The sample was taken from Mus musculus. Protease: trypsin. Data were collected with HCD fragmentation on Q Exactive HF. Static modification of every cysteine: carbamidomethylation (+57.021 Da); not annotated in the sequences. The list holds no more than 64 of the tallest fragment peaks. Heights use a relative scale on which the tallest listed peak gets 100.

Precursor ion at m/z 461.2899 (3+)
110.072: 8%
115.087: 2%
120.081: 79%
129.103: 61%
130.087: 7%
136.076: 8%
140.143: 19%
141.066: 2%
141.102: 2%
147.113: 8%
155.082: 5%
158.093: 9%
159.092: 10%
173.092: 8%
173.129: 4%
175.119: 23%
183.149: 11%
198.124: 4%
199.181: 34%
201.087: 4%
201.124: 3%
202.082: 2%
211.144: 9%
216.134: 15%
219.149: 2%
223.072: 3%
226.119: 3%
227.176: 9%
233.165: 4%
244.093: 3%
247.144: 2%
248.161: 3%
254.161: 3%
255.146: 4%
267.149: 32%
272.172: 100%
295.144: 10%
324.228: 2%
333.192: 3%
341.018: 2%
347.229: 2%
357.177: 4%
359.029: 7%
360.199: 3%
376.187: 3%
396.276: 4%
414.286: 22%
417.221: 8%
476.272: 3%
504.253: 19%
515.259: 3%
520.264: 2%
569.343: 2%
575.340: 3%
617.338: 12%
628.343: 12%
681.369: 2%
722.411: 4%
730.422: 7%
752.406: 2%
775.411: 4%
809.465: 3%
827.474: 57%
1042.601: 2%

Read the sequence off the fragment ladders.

Given a precursor m/z of 461.2899 and a charge of 3+, the neutral mass equals 1380.848 Da.

For the y series, read from the C-terminus and start from water plus a proton (19.018):
y1 175.119: +156.101 = R
y? 360.199: +185.080 = a mass that would fit A + N, or G + Q
y? 417.221: +57.022 = G
y? 504.253: +87.032 = S
y? 617.338: +113.085 = L/I
y? 730.422: +113.084 = L/I
y? 827.474: +97.052 = P
y? 1042.601: +215.127 = a mass that would fit K + S
Last y -> MH+ (whole peptide): 339.25 = an open gap

Sequence with mass gaps: (339.25 Da)(215.127 Da)PLLSG(185.080 Da)R. Mass does not tell L from I, so L stands for either.

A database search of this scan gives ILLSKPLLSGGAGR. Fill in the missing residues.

ILL accounts for the 339.25 gap (calc. 339.252).
SK accounts for the 215.127 gap (calc. 215.127).
GAG accounts for the 185.080 gap (calc. 185.080).
Calculated mass 1380.845 Da; observed 1380.848 Da.

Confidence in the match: very strong, 99%
Annotated peaks: 175.119 y1, 360.199 y4, 417.221 y5, 504.253 y6, 617.338 y7, 730.422 y8, 827.474 y9, 1042.601 y11, 227.176 b2, 158.093 y1-NH3, 809.465 y9-H2O, 569.343 y12-H2O 2+, 199.181 a2, 202.082 internal SGG, 324.228 internal PLL